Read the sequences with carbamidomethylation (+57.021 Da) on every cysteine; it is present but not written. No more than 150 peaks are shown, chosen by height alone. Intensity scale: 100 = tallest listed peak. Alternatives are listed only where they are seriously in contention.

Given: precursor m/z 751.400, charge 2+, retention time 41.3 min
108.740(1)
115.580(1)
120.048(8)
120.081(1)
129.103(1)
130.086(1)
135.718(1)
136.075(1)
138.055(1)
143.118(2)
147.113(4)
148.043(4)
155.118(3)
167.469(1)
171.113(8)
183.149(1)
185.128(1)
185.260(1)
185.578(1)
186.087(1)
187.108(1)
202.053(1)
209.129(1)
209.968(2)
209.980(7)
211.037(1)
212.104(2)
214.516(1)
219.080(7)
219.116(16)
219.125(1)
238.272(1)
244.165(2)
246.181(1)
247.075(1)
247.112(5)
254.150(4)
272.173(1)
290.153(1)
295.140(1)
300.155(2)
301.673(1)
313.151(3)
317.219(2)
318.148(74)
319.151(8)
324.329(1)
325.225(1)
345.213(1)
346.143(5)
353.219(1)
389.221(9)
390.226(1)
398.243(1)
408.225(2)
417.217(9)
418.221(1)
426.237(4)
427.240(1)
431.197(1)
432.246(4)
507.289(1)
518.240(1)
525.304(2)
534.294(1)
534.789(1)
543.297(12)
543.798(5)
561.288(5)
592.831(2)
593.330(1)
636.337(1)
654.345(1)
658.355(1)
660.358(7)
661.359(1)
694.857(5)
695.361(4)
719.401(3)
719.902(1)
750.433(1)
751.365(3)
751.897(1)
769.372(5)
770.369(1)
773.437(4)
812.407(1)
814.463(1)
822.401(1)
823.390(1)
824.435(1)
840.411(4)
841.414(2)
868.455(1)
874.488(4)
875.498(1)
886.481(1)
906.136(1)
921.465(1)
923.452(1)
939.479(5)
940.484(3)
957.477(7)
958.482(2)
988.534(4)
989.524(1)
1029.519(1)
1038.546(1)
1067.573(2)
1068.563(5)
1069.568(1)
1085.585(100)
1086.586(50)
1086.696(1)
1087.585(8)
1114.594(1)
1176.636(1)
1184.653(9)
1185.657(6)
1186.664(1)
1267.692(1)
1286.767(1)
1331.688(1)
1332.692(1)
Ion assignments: 147.113 = y1; 246.181 = y2; 317.219 = y3; 432.246 = y4; 561.288 = y5; 660.358 = y6; 773.437 = y7; 874.488 = y8; 988.534 = y9; 1085.585 = y10; 543.297 = y10++; 1184.653 = y11; 592.831 = y11++; 1331.688 = y12; 171.113 = b2; 318.148 = b3; 417.217 = b4; 129.103 = y1-H2O; 130.086 = y1-NH3; 1067.573 = y10-H2O; 1068.563 = y10-NH3; 534.294 = y10-H2O++; 1267.692 = y12-CH4SO; 254.150 = b3-CH4SO; 353.219 = b4-CH4SO; 824.435 = b8-H2O; 143.118 = a2; 290.153 = a3; 389.221 = a4; 719.401 = precursor-CH4SO++; 212.104 = PN internal; 219.080 = AM(+15.99) internal; 219.116 = M(+15.99)V-CO internal; 247.112 = M(+15.99)V internal; 295.140 = PNT-H2O internal; 313.151 = PNT internal; 426.237 = PNTI internal; 525.304 = PNTIV internal; 654.345 = PNTIVE internal; 319.151 = b3 iso1; 390.226 = a4 iso1; 418.221 = b4 iso1; 427.240 = PNTI internal iso1; 543.798 = y10++ iso1; 593.330 = y11++ iso1; 661.359 = y6 iso1; 719.902 = precursor-CH4SO++ iso1; 875.498 = y8 iso1; 1069.568 = y10-NH3 iso1; 1086.586 = y10 iso1; 1087.585 = y10 iso2; 1185.657 = y11 iso1; 1186.664 = y11 iso2; 1332.692 = y12 iso1
Likeliest peptide: VAM(+15.99)VPNTIVEDAVK (0.99)
Mods: oxidation on M3; Chemical formula: C65H112N16O22S; Monoisotopic mass: 1500.7858 Da; Bond coverage: 12 of 13; Source protein: Sll1762 protein (sll1762, P73643); Position in protein: 233-246; Order not fixed by the main ion series: V1-A2

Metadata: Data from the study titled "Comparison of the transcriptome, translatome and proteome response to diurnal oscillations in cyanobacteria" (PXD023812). Sampled organism(s): Synechocystis sp. PCC 6803 substr. GT-I. Recorded for this sample: strain: PCC 6803 substrain GT-I; material: cells; medium: BG-11; setting: turbidostat photobioreactor, artificial day-night light regime, 7% CO2. Enzymatic digestion was performed using trypsin. Mass spectrometer: Q Exactive HF. Fragmentation method: HCD.